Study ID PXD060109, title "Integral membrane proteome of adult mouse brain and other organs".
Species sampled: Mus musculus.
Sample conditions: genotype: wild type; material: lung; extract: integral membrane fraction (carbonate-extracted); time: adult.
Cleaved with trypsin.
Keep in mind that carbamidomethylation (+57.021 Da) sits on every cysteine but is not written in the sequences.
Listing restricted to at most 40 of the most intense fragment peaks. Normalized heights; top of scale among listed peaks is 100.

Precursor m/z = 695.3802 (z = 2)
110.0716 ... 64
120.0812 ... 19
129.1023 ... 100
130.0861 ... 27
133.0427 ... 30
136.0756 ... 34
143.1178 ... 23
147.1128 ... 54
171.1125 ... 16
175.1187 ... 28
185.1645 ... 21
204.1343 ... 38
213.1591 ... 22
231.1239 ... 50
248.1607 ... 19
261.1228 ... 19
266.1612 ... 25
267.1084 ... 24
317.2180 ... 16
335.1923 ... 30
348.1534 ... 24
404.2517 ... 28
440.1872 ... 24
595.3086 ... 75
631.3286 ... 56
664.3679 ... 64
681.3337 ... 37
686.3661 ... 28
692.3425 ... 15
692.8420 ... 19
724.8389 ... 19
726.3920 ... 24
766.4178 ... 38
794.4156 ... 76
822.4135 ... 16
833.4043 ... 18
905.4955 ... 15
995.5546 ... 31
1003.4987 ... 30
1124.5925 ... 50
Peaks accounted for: 147.1128 y1 +K, 204.1343 y2 +G, 317.2180 y3 +L, 404.2517 y4 +S, 664.3679 y6 +PY, 995.5546 y9 +AFL, 1124.5925 y10 +E, 631.3286 y11++ +H, 266.1612 b2 +KH, 726.3920 b6, 129.1023 y1-H2O, 130.0861 y1-NH3, 143.1178 int LG-CO, 171.1125 int LG, 261.1228 int PY, 267.1084 int HE, 348.1534 int EAF, 110.0716 immonium H, 120.0812 immonium F, 136.0756 immonium Y
Possible sequences:
1) KHEAFLPYSLGK	0.99
Modifications: none
Chemical formula: C66H100N16O17
Monoisotopic mass: 1388.7452 Da
Explained intensity: 55%
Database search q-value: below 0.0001
Protein match: Cytochrome P450 2S1 (Cyp2s1, Q9DBX6)
Location: 427-438
Species: Mus musculus